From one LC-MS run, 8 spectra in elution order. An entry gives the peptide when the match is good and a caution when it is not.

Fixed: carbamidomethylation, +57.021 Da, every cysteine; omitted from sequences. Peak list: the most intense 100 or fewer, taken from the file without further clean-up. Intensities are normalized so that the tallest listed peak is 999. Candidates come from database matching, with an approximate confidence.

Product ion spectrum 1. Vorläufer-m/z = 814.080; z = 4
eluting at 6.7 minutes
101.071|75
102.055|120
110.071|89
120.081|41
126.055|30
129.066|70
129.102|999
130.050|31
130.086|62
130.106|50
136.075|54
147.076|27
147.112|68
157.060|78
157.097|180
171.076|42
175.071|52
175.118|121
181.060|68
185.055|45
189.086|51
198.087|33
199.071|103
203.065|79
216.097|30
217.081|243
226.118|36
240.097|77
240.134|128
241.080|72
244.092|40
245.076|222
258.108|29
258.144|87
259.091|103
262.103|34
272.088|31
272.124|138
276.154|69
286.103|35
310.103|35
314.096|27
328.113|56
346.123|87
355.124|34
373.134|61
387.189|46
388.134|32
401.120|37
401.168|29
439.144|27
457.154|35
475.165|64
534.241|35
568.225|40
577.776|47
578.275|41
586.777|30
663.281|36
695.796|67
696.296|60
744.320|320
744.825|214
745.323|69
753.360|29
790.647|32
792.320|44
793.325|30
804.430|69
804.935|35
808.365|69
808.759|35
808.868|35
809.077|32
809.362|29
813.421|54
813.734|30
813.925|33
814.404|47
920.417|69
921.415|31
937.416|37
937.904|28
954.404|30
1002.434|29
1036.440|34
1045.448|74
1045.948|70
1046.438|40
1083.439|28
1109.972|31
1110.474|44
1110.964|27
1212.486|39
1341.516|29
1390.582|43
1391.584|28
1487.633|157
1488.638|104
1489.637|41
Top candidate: GVDEQ(+0.98)SDSSEESEEEKPPEEDKEEEEEK, 0.70 or GVDEQSDSSEESEEEKPPEEDKEEEEEK with an M+1 precursor, 0.25
Precursor neutral mass: 3252.291 Da
Matched peaks, assuming the first: immonium E 102.055; a2 129.102; y1-NH3 130.086; a2 M+1 130.106; internal SS-CO 147.076; y1 147.112; internal SS-H2O 157.060; b2 157.097; internal SS 175.071; internal SD-H2O 185.055; internal Q(+0.98)S-CO 189.086; internal Q(+0.98)S-H2O 199.071; internal SD 203.065; internal Q(+0.98)S 217.081; internal EQ(+0.98)-H2O 241.080; internal DE 245.076; y2-H2O 258.144; internal EQ(+0.98) 259.091; b3 272.124; y2 276.154; internal EQ(+0.98)S-H2O 328.113; internal EQ(+0.98)S 346.123; y3-H2O 387.189; internal EEE 388.134; b4 401.168; internal EESE 475.165; y4 534.241; internal PPEED 568.225; y5 663.281; y11^2 695.796; y11^2 M+1 696.296; y12^2 744.320; y12^2 M+1 744.825; y12^2 M+2 745.323; y6 792.320; y6 M+1 793.325; y13^2 808.365; y13^2 M+1 808.868; y7 920.417; y7 M+1 921.415; y15^2 937.416; y17-H2O^2 1036.440; y17^2 1045.448; y17^2 M+1 1045.948; y18^2 1109.972; y18^2 M+1 1110.474; y11 1390.582; y11 M+1 1391.584; y12 1487.633; y12 M+1 1488.638; y12 M+2 1489.637

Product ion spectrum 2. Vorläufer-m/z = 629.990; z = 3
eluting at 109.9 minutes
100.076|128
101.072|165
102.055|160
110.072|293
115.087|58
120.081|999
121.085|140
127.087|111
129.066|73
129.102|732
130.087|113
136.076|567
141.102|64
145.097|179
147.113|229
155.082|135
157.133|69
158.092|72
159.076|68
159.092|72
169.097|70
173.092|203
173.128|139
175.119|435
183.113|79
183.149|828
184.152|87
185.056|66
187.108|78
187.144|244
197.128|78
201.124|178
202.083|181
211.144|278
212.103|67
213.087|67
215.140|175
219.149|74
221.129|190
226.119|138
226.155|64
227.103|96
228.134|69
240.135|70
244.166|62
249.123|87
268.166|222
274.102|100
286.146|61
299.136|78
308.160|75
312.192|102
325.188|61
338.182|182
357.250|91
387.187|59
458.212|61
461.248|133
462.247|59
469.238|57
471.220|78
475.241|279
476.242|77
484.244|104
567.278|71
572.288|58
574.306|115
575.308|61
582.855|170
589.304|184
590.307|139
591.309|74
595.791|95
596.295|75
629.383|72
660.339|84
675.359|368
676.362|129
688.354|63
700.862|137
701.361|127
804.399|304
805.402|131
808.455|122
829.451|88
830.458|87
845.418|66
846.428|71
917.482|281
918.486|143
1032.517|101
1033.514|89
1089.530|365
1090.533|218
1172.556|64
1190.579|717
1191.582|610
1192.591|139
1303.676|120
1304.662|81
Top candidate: ATISNPITGDLETVHYR with an M+1 precursor, 0.85 or ATISN(+0.98)PITGDLETVHYR, 0.05
Mods: none
Precursor neutral mass: 1886.948 Da (M+1 peak)
Matched peaks, assuming the first: immonium E 102.055; immonium H 110.072; immonium Y 136.076; a2 145.097; b2-H2O 155.082; y1-NH3 158.092; b2 173.092; y1 175.119; b3-H2O 268.166; internal TGD 274.102; internal SNP 299.136; internal PIT 312.192; internal NPI 325.188; y2 338.182; internal ITGD 387.187; y3-NH3 458.212; b5-H2O 469.238; y3 475.241; y3 M+1 476.242; internal PITGD 484.244; b6-NH3 567.278; y4 574.306; y4 M+1 575.308; y10^2 595.791; y10^2 M+1 596.295; y5 675.359; y5 M+1 676.362; y12^2 700.862; y12^2 M+1 701.361; y6 804.399; y6 M+1 805.402; y7 917.482; y7 M+1 918.486; y8 1032.517; y8 M+1 1033.514; y9 1089.530; y9 M+1 1090.533; y10-H2O 1172.556; y10 1190.579; y10 M+1 1191.582; y10 M+2 1192.591; y11 1303.676

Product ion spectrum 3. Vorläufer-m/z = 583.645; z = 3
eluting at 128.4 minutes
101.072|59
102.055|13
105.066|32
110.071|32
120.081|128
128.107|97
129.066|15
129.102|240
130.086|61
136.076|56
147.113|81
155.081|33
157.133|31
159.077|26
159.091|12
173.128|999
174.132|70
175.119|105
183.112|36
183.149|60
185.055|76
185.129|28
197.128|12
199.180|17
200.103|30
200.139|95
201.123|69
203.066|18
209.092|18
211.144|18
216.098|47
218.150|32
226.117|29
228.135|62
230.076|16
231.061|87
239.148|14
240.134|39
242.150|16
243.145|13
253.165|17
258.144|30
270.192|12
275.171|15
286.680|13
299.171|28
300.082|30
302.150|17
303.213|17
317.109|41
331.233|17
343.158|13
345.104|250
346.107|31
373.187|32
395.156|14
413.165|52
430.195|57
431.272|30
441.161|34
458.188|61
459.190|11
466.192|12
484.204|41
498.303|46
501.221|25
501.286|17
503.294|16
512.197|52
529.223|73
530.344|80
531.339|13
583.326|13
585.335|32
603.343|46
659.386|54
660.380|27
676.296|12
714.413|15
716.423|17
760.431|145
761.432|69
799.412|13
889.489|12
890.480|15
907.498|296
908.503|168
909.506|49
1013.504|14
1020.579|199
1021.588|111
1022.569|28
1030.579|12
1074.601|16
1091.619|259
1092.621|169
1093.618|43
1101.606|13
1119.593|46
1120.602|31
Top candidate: SINDN(+0.98)IAIFTEVQKR, 0.98
Mods: deamidation on N5
Precursor neutral mass: 1747.913 Da
Matched peaks: immonium Q 101.072; immonium E 102.055; immonium F 120.081; internal IA-CO 157.133; a2 173.128; a2 M+1 174.132; y1 175.119; b2-H2O 183.112; internal IA 185.129; internal IN-CO 200.139; b2 201.123; internal DN(+0.98)-CO 203.066; internal IN 228.135; internal ND 230.076; internal DN(+0.98) 231.061; y2 303.213; internal IND 343.158; internal NDN(+0.98) 345.104; internal NDN(+0.98) M+1 346.107; b4-NH3 413.165; b4 430.195; y3 431.272; internal INDN(+0.98) 458.188; internal INDN(+0.98) M+1 459.190; y4 530.344; y5 659.386; y6 760.431; y6 M+1 761.432; y7-H2O 889.489; y7-NH3 890.480; y7 907.498; y7 M+1 908.503; y7 M+2 909.506; y8 1020.579; y8 M+1 1021.588; y9-NH3 1074.601; y9 1091.619; y9 M+1 1092.621; y9 M+2 1093.618

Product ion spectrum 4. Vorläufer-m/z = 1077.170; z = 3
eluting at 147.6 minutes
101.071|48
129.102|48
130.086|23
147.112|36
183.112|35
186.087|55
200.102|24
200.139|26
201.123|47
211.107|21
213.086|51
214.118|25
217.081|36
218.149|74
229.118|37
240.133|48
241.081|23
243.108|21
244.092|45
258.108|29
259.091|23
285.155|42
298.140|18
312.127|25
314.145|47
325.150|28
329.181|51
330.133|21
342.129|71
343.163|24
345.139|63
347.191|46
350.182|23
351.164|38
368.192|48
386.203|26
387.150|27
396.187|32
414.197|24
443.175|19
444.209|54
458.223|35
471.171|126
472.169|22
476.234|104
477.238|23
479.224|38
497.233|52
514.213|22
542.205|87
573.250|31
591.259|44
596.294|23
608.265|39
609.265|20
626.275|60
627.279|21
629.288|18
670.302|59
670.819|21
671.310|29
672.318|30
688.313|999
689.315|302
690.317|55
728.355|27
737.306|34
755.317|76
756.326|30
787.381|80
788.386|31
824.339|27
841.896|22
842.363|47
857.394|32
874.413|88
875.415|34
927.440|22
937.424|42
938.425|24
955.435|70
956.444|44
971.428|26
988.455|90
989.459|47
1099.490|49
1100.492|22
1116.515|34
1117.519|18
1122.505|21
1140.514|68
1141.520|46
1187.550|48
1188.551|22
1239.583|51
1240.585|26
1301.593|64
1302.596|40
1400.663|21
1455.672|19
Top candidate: Q(+0.98)KQEEESLGQVTDQVEVNAQNSVPDEEAK, 0.98
Mods: deamidation on Q1
Precursor neutral mass: 3228.488 Da
Matched peaks: immonium Q 101.071; y1-H2O 129.102; y1-NH3 130.086; y1 147.112; internal GQ 186.087; internal AQ 200.102; y2-H2O 200.139; y2-NH3 201.123; internal VE-H2O 211.107; internal PD 213.086; internal VN 214.118; internal ES 217.081; y2 218.149; internal VE 229.118; b2-H2O 240.133; internal EE-H2O 241.081; internal QN 243.108; internal DQ 244.092; internal QE 258.108; internal EE 259.091; internal GQV 285.155; internal NAQ 314.145; y3-H2O 329.181; internal PDE 342.129; internal DQV 343.163; internal TDQ 345.139; y3 347.191; b3-H2O 368.192; b3 386.203; internal QEE 387.150; internal EVNA 414.197; internal QVTD 444.209; y4-H2O 458.223; internal PDEE 471.171; y4 476.234; y4 M+1 477.238; b4-H2O 497.233; internal PDEEA 542.205; y5-H2O 573.250; y5 591.259; b5-H2O 626.275; b5-H2O M+1 627.279; y6-H2O 670.302; b12-H2O^2 670.819; y6-H2O M+1 671.310; y6 688.313; y6 M+1 689.315; y6 M+2 690.317; b6-H2O 755.317; b6-H2O M+1 756.326; y7 787.381; y7 M+1 788.386; b15-H2O^2 841.896; y8-NH3 857.394; y8 874.413; y8 M+1 875.415; b8-H2O 955.435; b8-H2O M+1 956.444; y9-NH3 971.428; y9 988.455; y9 M+1 989.459; y10-NH3 1099.490; y10-NH3 M+1 1100.492; y10 1116.515; y10 M+1 1117.519; b10-H2O 1140.514; b10-H2O M+1 1141.520; y11 1187.550; y11 M+1 1188.551; b11-H2O 1239.583; b11-H2O M+1 1240.585; y12 1301.593; y12 M+1 1302.596; y13 1400.663

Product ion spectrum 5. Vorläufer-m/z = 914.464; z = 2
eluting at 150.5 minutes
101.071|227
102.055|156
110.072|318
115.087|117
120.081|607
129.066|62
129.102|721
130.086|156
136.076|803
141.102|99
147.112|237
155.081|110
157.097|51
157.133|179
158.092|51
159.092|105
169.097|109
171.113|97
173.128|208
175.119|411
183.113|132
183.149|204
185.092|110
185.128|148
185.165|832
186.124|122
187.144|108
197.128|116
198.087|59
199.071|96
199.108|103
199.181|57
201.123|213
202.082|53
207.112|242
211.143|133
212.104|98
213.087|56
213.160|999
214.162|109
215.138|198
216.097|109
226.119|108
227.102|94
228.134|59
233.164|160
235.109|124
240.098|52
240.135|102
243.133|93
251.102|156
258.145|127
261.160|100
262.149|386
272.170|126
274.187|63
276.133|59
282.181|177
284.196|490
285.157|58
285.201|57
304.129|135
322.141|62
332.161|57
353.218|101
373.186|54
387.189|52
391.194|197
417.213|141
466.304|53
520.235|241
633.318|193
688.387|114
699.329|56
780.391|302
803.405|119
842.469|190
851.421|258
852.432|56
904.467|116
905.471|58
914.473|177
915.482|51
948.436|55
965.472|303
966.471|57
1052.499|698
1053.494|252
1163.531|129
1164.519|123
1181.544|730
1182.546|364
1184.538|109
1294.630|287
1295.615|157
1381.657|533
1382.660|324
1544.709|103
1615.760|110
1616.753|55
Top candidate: VLAYSIESNAFIEESR, 0.99
Mods: none
Precursor neutral mass: 1826.913 Da
Matched peaks: immonium E 102.055; immonium F 120.081; immonium Y 136.076; internal LA-CO 157.133; y1-NH3 158.092; internal SI-CO 173.128; y1 175.119; internal SI-H2O 183.113; internal LA 185.128; a2 185.165; internal SI 201.123; internal SN 202.082; internal AY-CO 207.112; b2 213.160; b2 M+1 214.162; internal IE-CO 215.138; internal FI-CO 233.164; internal AY 235.109; internal IE 243.133; internal YS 251.102; internal FI 261.160; y2 262.149; b3 284.196; b3 M+1 285.201; internal AYS-H2O 304.129; internal AYS 322.141; y3-H2O 373.186; y3 391.194; y4 520.235; y5 633.318; y6 780.391; y7 851.421; y7 M+1 852.432; y8-NH3 948.436; y8 965.472; y8 M+1 966.471; y9 1052.499; y9 M+1 1053.494; y10-H2O 1163.531; y10-NH3 1164.519; y10 1181.544; y10 M+1 1182.546; y11 1294.630; y12 1381.657; y12 M+1 1382.660; y13 1544.709; y14 1615.760; y14 M+1 1616.753

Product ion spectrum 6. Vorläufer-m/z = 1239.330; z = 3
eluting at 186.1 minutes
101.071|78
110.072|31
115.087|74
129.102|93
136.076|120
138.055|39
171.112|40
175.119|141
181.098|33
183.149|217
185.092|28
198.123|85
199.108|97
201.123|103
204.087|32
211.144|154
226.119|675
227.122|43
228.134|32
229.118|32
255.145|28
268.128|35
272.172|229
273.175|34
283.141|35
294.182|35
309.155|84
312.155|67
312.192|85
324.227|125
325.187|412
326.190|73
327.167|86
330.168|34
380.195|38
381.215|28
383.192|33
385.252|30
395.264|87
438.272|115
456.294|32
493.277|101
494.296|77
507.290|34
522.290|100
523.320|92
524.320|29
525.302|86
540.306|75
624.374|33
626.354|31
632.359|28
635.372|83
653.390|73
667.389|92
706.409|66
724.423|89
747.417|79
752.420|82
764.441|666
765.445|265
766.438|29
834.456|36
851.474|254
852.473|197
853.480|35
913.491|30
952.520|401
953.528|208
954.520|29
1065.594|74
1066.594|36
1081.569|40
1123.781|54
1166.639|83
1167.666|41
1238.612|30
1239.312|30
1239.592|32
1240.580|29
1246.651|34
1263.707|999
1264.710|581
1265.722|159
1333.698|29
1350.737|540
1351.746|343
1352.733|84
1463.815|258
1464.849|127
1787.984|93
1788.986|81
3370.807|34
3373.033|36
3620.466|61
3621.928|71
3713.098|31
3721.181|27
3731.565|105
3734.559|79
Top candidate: EVTPILAQTQSSGPQTSTTPQVLSPTITSPPNALPR with an M+1 precursor, 0.80 or EVTPILAQ(+0.98)TQSSGPQTSTTPQVLSPTITSPPNALPR, 0.05
Precursor neutral mass: 3714.968 Da (M+1 peak)
Matched peaks, assuming the first: immonium Q 101.071; internal TP-CO 171.112; y1 175.119; internal TP-H2O 181.098; internal PI-CO 183.149; internal SP 185.092; internal PQ-CO 198.123; internal TP 199.108; a2 201.123; internal PI 211.144; internal PQ 226.119; internal PQ M+1 227.122; internal QV 228.134; b2 229.118; y2-NH3 255.145; y2 272.172; y2 M+1 273.175; internal GPQ 283.141; internal TPI-H2O 294.182; internal PPN 309.155; b3-H2O 312.155; internal TPI 312.192; internal PIL 324.227; internal PQV 325.187; internal PQV M+1 326.190; internal PQT 327.167; b3 330.168; internal PPNA 380.195; internal TSPP 383.192; y3 385.252; internal PILA 395.264; internal PQVL 438.272; y4 456.294; internal PPNAL 493.277; b5-H2O 522.290; internal PQVLS 525.302; b5 540.306; internal PILAQT 624.374; y12^2 632.359; b6-H2O 635.372; b6 653.390; y6 667.389; b7-H2O 706.409; b7 724.423; y7-NH3 747.417; y7 764.441; y7 M+1 765.445; b8-H2O 834.456; y8 851.474; y8 M+1 852.473; y8 M+2 853.480; y9 952.520; y9 M+1 953.528; y10 1065.594; y10 M+1 1066.594; b10 1081.569; y11 1166.639; y12 1263.707; y12 M+1 1264.710; y12 M+2 1265.722; y13-NH3 1333.698; y13 1350.737; y13 M+1 1351.746; y14 1463.815; y17 1787.984; y17 M+1 1788.986

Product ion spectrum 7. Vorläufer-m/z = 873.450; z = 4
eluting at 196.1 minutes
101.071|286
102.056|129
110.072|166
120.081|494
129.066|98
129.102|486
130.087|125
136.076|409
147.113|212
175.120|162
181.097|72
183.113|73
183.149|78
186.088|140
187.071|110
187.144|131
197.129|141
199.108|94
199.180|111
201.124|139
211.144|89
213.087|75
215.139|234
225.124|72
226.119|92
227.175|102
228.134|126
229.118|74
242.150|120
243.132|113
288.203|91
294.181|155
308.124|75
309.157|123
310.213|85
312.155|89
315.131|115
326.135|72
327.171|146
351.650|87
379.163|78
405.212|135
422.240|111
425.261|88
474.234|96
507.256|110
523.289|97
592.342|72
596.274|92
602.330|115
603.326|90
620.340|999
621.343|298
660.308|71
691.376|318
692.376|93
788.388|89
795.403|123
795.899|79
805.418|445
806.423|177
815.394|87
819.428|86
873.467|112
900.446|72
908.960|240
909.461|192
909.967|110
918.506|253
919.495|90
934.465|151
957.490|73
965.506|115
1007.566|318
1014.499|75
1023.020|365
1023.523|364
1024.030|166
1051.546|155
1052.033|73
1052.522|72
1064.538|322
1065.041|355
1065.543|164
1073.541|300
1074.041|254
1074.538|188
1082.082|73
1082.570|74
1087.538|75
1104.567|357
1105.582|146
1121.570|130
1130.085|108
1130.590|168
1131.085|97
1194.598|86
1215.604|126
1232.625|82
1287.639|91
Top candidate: KSGYAIQADEEQLRVQLDTIQGELNAPTQFK, 0.99
Mods: none
Precursor neutral mass: 3489.771 Da
Matched peaks: immonium Q 101.071; immonium E 102.056; immonium F 120.081; y1-H2O 129.102; y1-NH3 130.087; immonium Y 136.076; y1 147.113; internal QG 186.088; internal AD 187.071; internal TI-CO 187.144; internal TI-H2O 197.129; b2-NH3 199.108; internal LD-CO 201.124; internal TI 215.139; internal VQ 228.134; internal LD 229.118; internal IQ 242.150; y2 294.181; internal SGY 308.124; internal QAD 315.131; internal SGYA 379.163; y3-NH3 405.212; y3 422.240; internal PTQF 474.234; b5 507.256; y4 523.289; a6 592.342; b6-H2O 602.330; b6 620.340; b6 M+1 621.343; y6 691.376; y6 M+1 692.376; y7-NH3 788.388; b14^2 795.403; b14^2 M+1 795.899; y7 805.418; y7 M+1 806.423; b8 819.428; b16-NH3^2 900.446; b16^2 908.960; b16^2 M+1 909.461; b16^2 M+2 909.967; y8 918.506; b9 934.465; b17^2 965.506; b18-NH3^2 1014.499; b18^2 1023.020; b18^2 M+1 1023.523; b18^2 M+2 1024.030; b19-H2O^2 1064.538; b19-H2O^2 M+1 1065.041; b19-H2O^2 M+2 1065.543; b19^2 1073.541; b19^2 M+1 1074.041; b19^2 M+2 1074.538; y10-NH3 1087.538; y10 1104.567; y30^3 1121.570; b20^2 1130.085; b20^2 M+1 1130.590; b20^2 M+2 1131.085; y11-NH3 1215.604; y11 1232.625

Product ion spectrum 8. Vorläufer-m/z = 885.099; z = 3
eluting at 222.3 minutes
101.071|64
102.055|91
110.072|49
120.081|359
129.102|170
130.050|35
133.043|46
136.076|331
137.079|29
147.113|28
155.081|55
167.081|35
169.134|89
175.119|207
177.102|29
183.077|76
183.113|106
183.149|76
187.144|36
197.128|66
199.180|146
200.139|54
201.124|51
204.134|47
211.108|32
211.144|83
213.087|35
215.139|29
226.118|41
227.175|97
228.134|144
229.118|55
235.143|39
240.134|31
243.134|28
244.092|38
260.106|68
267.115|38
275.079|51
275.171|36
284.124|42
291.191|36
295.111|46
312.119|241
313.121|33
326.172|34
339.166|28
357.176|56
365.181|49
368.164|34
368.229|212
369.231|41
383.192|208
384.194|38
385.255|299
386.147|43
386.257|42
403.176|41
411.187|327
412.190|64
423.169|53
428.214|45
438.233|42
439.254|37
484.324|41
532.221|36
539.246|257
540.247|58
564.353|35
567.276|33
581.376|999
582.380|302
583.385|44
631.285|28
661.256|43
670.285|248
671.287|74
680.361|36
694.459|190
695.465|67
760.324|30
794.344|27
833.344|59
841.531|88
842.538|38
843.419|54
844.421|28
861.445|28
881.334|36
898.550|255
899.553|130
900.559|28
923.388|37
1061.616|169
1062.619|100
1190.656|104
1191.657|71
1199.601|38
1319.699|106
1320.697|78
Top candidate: (-17.03)-QAEVQMYVCNKEEYGFLPVPLR, 0.99
Mods: cyclisation to pyroglutamate on the N-terminus
Precursor neutral mass: 2652.275 Da
Matched peaks: immonium Q 101.071; immonium E 102.055; immonium F 120.081; immonium C(cam) 133.043; immonium Y 136.076; immonium Y M+1 137.079; a2 155.081; internal PV-CO 169.134; y1 175.119; b2 183.077; internal LP-CO 183.149; internal PV 197.128; internal VQ-CO 200.139; internal EV-CO 201.124; internal EV-H2O 211.108; internal LP 211.144; internal VQ 228.134; internal EV 229.118; internal QM 260.106; internal MY-CO 267.115; internal CN 275.079; a3 284.124; y5^2 291.191; internal MY 295.111; b3 312.119; b3 M+1 313.121; internal EVQ-H2O 339.166; internal EVQ 357.176; y3-NH3 368.229; y3-NH3 M+1 369.231; a4 383.192; a4 M+1 384.194; y3 385.255; y3 M+1 386.257; internal CNK 403.176; b4 411.187; b4 M+1 412.190; internal QMY 423.169; internal AEVQ 428.214; y4 484.324; internal CNKE 532.221; b5 539.246; b5 M+1 540.247; y5-NH3 564.353; y5 581.376; y5 M+1 582.380; y5 M+2 583.385; b6 670.285; b6 M+1 671.287; y6 694.459; y6 M+1 695.465; b7 833.344; y7 841.531; y7 M+1 842.538; y14^2 861.445; y8 898.550; y8 M+1 899.553; y8 M+2 900.559; y9 1061.616; y9 M+1 1062.619; y10 1190.656; y10 M+1 1191.657; y11 1319.699; y11 M+1 1320.697

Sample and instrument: Sample: Homo sapiens. Experimental condition: strain: HUVEC (primary human umbilical vein endothelial cells); material: endothelial cells; treatment: interleukin 1-beta; extract: nuclear protein fraction; method: label-free DDA, Q Exactive. Proteolytic enzyme: trypsin. Fragmentation technique: HCD.